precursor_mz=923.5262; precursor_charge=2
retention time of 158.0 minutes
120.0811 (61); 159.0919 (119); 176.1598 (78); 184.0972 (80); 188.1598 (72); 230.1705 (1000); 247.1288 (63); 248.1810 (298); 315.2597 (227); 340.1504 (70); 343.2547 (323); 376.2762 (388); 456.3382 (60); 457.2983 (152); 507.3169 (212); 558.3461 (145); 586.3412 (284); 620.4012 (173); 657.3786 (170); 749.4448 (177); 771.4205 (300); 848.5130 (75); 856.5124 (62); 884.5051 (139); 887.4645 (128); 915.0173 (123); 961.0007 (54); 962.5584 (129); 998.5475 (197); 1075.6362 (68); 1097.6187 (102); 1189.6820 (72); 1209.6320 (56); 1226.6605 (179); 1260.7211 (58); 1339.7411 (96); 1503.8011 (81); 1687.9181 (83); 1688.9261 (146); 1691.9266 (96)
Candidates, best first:
#1 (+229.16)-LNEANLNVELMK(+229.16) - high
Mods: a TMT 6/10/11-plex tag on the N-terminus and a TMT 6/10/11-plex tag on K12 | Molecular formula: C75[13C]8H142N18[15N]2O24S | Precursor error: -3.1 ppm | Intensity explained: 78% | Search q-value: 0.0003 | Source protein: N-terminal kinase-like protein (SCYL1, Q96KG9) | Protein's organism: Homo sapiens | Residues the ladder does not order: none
Peak labels: 230.1705 intact tag | 376.2762 y1 | 343.2547 b1 | 771.4205 b5 | 586.3412 b3 | 315.2597 a1 | 507.3169 y2 | 998.5475 b7 | 1226.6605 b9 | 749.4448 y4 | 620.4012 y3 | 657.3786 b4 | 457.2983 b2 | 558.3461 a3 | 884.5051 b6 | 962.5584 y6 | 915.0173 precursor-NH3^2 | 1097.6187 b8 | 1339.7411 b10 | 1503.8011 y11 | 848.5130 y5 | 1189.6820 y8 | 1075.6362 y7 | 856.5124 a6 | 1260.7211 y9 | 1209.6320 b9-NH3

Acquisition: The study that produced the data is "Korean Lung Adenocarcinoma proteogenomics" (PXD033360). Taxonomy: Homo sapiens. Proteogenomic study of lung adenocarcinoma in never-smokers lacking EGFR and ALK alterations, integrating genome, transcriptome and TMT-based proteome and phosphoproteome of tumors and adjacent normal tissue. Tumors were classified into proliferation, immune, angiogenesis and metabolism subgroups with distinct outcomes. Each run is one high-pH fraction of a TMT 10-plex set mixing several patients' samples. The sample: material: lung tissue; clinical group: never-smoker lung adenocarcinoma without EGFR or ALK alteration; extract: tryptic peptides, high-pH reversed-phase fraction, global proteome; fraction: 22. Proteolysis: trypsin. Setup: Q Exactive, HCD.